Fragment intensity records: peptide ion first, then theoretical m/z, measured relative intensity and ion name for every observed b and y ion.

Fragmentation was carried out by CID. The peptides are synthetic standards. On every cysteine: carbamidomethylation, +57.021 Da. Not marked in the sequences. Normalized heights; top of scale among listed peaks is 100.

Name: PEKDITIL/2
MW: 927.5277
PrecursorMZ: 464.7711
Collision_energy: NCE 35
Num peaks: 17
132.102 1 y1
227.103 7 b2
235.616 1 b4^2
245.186 17 y2
292.158 2 b5^2
342.682 9 b6^2
346.234 3 y3
355.198 7 b3
399.224 100 b7^2
416.245 1 y7^2
470.225 6 b4
574.345 1 y5
583.309 31 b5
684.356 42 b6
702.440 17 y6
797.440 33 b7
831.482 7 y7

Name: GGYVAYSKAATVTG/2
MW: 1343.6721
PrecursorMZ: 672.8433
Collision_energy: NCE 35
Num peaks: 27
276.155 4 y3
278.114 3 b3
324.190 1 y7^2
377.182 18 b4
377.203 18 y4
448.219 13 b5
448.240 13 y5
449.227 3 b9^2
449.237 3 y9^2
519.277 4 y6
534.290 1 y11^2
535.269 22 b11^2
584.803 25 b12^2
611.282 15 b6
635.327 100 b13^2
644.333 4 y13^2
647.372 8 y7
698.314 8 b7
734.404 13 y8
826.409 7 b8
897.446 26 b9
897.468 26 y9
968.484 66 b10
968.505 66 y10
1067.573 1 y11
1069.531 31 b11
1168.600 30 b12

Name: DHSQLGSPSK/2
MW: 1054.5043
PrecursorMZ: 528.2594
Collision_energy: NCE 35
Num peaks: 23
234.145 2 y2
238.129 1 y5^2
253.093 65 b2
291.138 2 b5^2
331.198 28 y3
340.125 11 b3
358.701 1 y7^2
363.164 1 b7^2
402.217 3 y8^2
418.230 16 y4
455.207 4 b9^2
468.184 16 b4
470.746 49 y9^2
475.251 31 y5
581.268 18 b5
588.335 17 y6
638.289 10 b6
716.394 23 y7
725.321 21 b7
803.426 100 y8
822.374 1 b8
909.406 5 b9
940.485 1 y9

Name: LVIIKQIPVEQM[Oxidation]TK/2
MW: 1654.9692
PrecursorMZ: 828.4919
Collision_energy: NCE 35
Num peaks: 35
248.160 1 y2
326.244 17 b3
395.196 2 y3
424.713 1 y7^2
439.328 11 b4
453.313 1 b8^2
481.255 1 y8^2
523.254 7 y4
545.284 1 y9^2
567.368 6 b10^2
567.423 6 b5
609.332 11 y10^2
631.398 1 b11^2
652.297 7 y5
665.874 12 y11^2
695.481 25 b6
704.915 1 b12^2
722.416 17 y12^2
751.365 2 y6
755.439 2 b13^2
771.950 2 y13^2
808.565 54 b7
848.418 100 y7
905.618 1 b8
961.502 30 y8
1004.687 4 b9
1089.561 40 y9
1133.729 7 b10
1217.656 21 y10
1261.788 3 b11
1330.740 6 y11
1408.823 1 b12
1443.824 1 y12
1509.871 1 b13
1542.892 1 y13

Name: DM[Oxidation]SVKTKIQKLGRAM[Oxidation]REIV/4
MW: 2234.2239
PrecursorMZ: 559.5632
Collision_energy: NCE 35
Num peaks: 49
231.170 1 y2
263.070 4 b2
269.474 1 b7^3
297.501 1 y7^3
307.169 1 b8^3
332.178 3 y5^2
349.855 1 b9^3
350.102 1 b3
354.203 1 y9^3
360.213 1 y3
392.553 1 b10^3
396.901 1 y10^3
430.248 1 b11^3
439.587 1 y11^3
449.170 1 b4
449.255 1 b12^3
460.250 4 b8^2
474.258 7 y8^2
477.282 12 y12^3
501.289 7 b13^3
519.980 5 y13^3
524.279 5 b9^2
530.800 100 y9^2
553.663 4 y14^3
577.265 1 b5
588.326 4 b10^2
594.848 16 y10^2
596.361 30 y15^3
629.384 17 y16^3
658.394 86 y17^3
658.877 86 y11^2
663.349 3 y5
673.379 3 b12^2
678.313 3 b6
706.722 4 b18^3
707.406 6 y18^3
715.419 10 y12^2
734.387 1 y6
751.430 1 b13^2
779.466 11 y13^2
806.408 5 b7
829.990 7 y14^2
860.466 1 b15^2
890.488 1 y7
894.038 1 y15^2
919.492 1 b8
943.572 1 y16^2
947.509 1 y8
1047.550 1 b9

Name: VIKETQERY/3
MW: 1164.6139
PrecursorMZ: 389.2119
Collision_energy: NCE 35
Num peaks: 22
182.081 1 y1
213.160 8 b2
234.116 1 y3^2
235.652 1 b4^2
286.176 1 b5^2
298.145 1 y4^2
338.182 1 y2
341.255 2 b3
348.669 1 y5^2
350.205 2 b6^2
414.727 1 b7^2
467.225 6 y3
470.297 1 b4
477.238 100 y7^2
492.777 1 b8^2
533.780 41 y8^2
571.345 1 b5
595.283 1 y4
696.331 1 y5
699.404 1 b6
825.374 1 y6
953.469 1 y7

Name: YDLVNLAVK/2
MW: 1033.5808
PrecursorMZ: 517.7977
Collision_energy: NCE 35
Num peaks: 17
147.113 1 y1
246.181 5 y2
279.098 47 b2
317.218 6 y3
378.753 6 y7^2
392.182 23 b3
430.302 5 y4
436.266 1 y8^2
491.250 13 b4
544.345 54 y5
605.293 2 b5
643.414 58 y6
718.377 2 b6
756.498 100 y7
789.414 5 b7
871.525 17 y8
888.483 8 b8

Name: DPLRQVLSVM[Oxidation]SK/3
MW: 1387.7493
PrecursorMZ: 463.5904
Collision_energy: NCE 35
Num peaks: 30
147.113 1 y1
191.094 1 y3^2
213.087 3 b2
234.145 1 y2
240.628 1 y4^2
241.640 1 b4^2
284.144 4 y5^2
305.669 7 b5^2
326.171 2 b3
355.203 55 b6^2
381.180 5 y3
390.220 2 y7^2
411.745 100 b7^2
454.250 7 y8^2
455.261 17 b8^2
480.249 10 y4
482.272 3 b4
504.795 1 b9^2
532.300 6 y9^2
567.281 74 y5
578.313 2 b10^2
588.842 7 y10^2
610.331 8 b5
621.829 1 b11^2
680.365 33 y6
709.399 21 b6
779.433 3 y7
822.483 2 b7
907.492 1 y8
909.515 1 b8

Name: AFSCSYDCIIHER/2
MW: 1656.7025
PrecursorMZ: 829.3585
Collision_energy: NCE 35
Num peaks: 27
304.162 13 y2
306.145 3 b3
414.213 1 y6^2
441.220 63 y3
466.175 1 b4
553.208 4 b5
553.258 4 y8^2
554.305 48 y4
596.774 6 y9^2
667.389 15 y5
676.790 21 y10^2
716.271 4 b6
720.306 100 y11^2
742.303 1 b12^2
793.840 19 y12^2
831.298 1 b7
942.446 44 y7
991.328 3 b8
1104.412 12 b9
1105.510 35 y8
1192.542 40 y9
1217.497 14 b10
1352.572 7 y10
1354.555 21 b11
1439.604 11 y11
1483.598 13 b12
1586.673 1 y12

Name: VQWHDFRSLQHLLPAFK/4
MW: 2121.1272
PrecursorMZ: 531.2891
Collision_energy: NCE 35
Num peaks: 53
183.113 1 y3^2
228.134 3 b2
231.639 1 y4^2
276.140 1 b4^2
288.181 1 y5^2
294.181 1 y2
323.828 1 b7^3
333.653 1 b5^2
344.723 1 y6^2
352.839 1 b8^3
356.218 1 y9^3
365.218 1 y3
385.229 2 y10^3
390.533 1 b9^3
407.188 1 b6^2
413.253 2 y7^2
414.214 1 b3
433.219 1 b10^3
437.263 1 y11^3
462.271 10 y4
478.906 7 b11^3
485.238 1 b7^2
486.286 100 y12^3
516.600 4 b12^3
524.628 3 y13^3
533.824 1 y9^2
551.273 1 b4
554.295 4 b13^3
570.314 8 y14^3
575.355 6 y5
577.340 1 y10^2
586.646 1 b14^3
610.325 1 b15^3
649.325 6 b10^2
655.391 1 y11^2
666.299 21 b5
675.027 5 y16^3
688.439 5 y6
717.855 13 b11^2
728.925 1 y12^2
774.397 3 b12^2
786.438 3 y13^2
813.368 1 b6
825.498 1 y7
830.939 2 b13^2
879.465 1 b14^2
914.984 2 b15^2
953.557 1 y8
969.469 1 b7
988.518 1 b16^2
1056.501 1 b8
1297.644 1 b10
1434.703 1 b11